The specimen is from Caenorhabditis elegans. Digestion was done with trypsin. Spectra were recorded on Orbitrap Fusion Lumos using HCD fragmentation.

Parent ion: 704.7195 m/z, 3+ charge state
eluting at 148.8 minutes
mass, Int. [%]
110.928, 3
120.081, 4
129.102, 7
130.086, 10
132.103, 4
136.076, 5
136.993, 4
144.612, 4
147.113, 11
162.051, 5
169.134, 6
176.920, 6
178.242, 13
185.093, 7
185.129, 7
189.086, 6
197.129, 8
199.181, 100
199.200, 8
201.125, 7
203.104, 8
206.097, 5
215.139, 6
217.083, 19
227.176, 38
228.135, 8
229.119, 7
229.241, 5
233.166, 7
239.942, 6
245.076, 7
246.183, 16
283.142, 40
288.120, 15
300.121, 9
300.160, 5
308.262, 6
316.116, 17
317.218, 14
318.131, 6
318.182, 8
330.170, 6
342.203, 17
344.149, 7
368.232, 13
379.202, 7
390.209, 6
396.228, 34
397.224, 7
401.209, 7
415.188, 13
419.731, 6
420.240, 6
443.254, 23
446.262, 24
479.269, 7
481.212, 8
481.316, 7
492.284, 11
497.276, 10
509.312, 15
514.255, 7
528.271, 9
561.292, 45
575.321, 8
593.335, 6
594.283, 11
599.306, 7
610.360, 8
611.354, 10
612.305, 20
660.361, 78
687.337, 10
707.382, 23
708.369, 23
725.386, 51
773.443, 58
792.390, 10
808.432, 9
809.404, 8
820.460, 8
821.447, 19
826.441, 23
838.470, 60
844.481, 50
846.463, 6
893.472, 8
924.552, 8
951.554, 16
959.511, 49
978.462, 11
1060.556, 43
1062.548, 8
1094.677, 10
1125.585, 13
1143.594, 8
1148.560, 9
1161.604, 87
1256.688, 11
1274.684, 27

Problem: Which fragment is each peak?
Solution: 129.102 y1-H2O, 130.086 y1-NH3, 147.113 y1, 185.093 int TT-H2O, 185.129 int AL, 189.086 int DT-CO, 197.129 int LT-H2O, 199.181 a2, 201.125 int ID-CO, 203.104 int TT, 215.139 int LT, 217.083 int DT, 227.176 b2, 228.135 int NI, 229.119 int ID, 245.076 int DE, 246.183 y2, 283.142 int PAN, 288.120 int TDA, 300.121 int TTD-H2O, 316.116 int DEA, 317.218 y3, 318.131 int TTD, 330.170 int IDT, 342.203 b3, 344.149 int VDE, 396.228 int PANI, 443.254 b4, 446.262 y4, 509.312 int PANIL, 561.292 y5, 593.335 b6-H2O, 610.360 int PANILT, 660.361 y6, 707.382 b7-H2O, 725.386 b7, 773.443 y7, 820.460 b8-H2O, 821.447 b8-NH3, 838.470 b8, 844.481 y8, 951.554 b9, 959.511 y9, 1060.556 y10, 1143.594 y11-H2O, 1161.604 y11, 1256.688 y12-H2O, 1274.684 y12

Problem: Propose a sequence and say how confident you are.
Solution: LIDTPANILTTDALVDEAVK
Estimated probability: 99%
Not ruled out: none

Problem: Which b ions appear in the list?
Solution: b2, b3, b4, b7, b8 and b9.

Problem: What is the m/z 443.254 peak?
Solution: The peak at m/z 443.254 is the ion b4, which here means the first 4 residues (LIDT), charge 1+.